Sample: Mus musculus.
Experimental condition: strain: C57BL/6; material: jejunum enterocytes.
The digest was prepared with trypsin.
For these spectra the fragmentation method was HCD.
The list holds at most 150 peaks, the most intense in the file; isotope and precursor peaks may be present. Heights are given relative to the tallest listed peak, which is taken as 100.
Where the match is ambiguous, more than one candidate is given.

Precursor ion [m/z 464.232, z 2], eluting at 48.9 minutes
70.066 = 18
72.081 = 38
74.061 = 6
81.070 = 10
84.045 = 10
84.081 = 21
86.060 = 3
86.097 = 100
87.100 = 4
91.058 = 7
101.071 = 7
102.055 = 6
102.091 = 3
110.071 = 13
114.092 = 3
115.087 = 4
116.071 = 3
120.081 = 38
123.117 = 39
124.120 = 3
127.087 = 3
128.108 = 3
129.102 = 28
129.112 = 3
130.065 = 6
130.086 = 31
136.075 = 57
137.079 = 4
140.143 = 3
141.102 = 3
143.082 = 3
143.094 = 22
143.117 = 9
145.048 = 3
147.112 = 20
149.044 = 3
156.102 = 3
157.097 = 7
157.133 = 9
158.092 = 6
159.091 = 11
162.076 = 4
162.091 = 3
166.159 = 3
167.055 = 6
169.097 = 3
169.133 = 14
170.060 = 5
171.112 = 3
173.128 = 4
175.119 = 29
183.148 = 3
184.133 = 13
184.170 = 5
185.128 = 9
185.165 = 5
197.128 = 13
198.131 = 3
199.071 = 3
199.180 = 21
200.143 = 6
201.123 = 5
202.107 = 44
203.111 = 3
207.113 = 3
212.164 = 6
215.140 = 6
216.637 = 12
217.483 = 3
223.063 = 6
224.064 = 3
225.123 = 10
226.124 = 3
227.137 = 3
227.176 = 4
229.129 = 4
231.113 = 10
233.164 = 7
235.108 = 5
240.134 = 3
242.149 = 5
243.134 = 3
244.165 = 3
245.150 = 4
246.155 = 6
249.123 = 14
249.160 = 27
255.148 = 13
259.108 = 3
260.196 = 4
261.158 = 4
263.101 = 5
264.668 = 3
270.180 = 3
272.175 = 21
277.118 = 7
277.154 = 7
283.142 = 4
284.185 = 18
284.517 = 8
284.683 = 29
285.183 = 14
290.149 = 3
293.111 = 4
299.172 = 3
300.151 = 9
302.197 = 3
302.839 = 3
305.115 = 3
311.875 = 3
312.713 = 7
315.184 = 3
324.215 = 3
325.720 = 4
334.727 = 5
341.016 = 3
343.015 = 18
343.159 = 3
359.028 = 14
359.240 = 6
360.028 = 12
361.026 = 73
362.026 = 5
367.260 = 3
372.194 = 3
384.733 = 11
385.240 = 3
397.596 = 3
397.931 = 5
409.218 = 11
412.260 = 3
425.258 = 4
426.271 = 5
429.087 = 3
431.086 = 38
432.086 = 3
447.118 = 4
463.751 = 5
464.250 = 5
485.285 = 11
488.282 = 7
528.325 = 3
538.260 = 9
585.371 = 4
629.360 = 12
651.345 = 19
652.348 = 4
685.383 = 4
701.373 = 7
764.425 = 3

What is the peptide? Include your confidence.
EFLEYAR
How sure: 95%

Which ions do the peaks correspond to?
- immonium L/I, 86.097
- immonium Y, 136.075
- immonium F, 120.081
- y1, 175.119
- y5, 651.345
- a2, 249.123
- y3, 409.218
- immonium E-18, 84.045
- y4, 538.260
- b2, 277.118
- y1-17, 158.092
- a1, 102.055
- y2, 246.155
- immonium Y iso1, 137.079
- y5 iso1, 652.348
- immonium L/I iso1, 87.100
- y2-17, 229.129
- immonium R, 129.112
- b3-18, 372.194
- b2-18, 259.108

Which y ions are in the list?
y1, y2, y3, y4 and y5.

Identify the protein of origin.
Large ribosomal subunit protein mL45 (Mrpl45, Q9D0Q7), residues 55 to 61.

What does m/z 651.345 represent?
At m/z 651.345: y5, corresponding to the last 5 residues (LEYAR), charge 1+.